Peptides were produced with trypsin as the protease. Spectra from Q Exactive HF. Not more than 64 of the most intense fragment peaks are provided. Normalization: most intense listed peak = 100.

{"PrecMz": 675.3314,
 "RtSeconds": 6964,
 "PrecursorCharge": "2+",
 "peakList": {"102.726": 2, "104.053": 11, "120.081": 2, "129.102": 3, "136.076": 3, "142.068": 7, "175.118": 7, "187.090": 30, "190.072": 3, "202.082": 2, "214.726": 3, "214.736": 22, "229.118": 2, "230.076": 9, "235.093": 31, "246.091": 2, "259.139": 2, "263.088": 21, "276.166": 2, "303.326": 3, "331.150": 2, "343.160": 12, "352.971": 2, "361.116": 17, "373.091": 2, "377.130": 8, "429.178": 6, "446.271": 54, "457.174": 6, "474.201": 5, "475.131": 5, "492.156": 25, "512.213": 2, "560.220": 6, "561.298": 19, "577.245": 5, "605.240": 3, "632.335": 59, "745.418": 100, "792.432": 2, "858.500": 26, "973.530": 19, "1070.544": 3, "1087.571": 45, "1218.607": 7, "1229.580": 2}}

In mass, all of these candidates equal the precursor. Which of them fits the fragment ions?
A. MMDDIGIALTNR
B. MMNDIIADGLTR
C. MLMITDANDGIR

MMNDIIADGLTR, candidate B.

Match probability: 0.99
Marked peaks:
  175.118 y1+
  276.166 y2+
  446.271 y4+
  561.298 y5+
  632.335 y6+
  745.418 y7+
  858.500 y8+
  973.530 y9+
  1087.571 y10+
  1218.607 y11+
  263.088 b2+
  377.130 b3+
  492.156 b4+
  605.240 b5+
  259.139 y2-NH3+
  1070.544 y10-NH3+
  475.131 b4-NH3+
  235.093 a2+
  577.245 a5+
  202.082 ND-CO internal
  229.118 DI internal
  230.076 ND internal
  246.091 MN internal
  343.160 NDI internal
  361.116 MND internal
  474.201 MNDI internal
  104.053 M immonium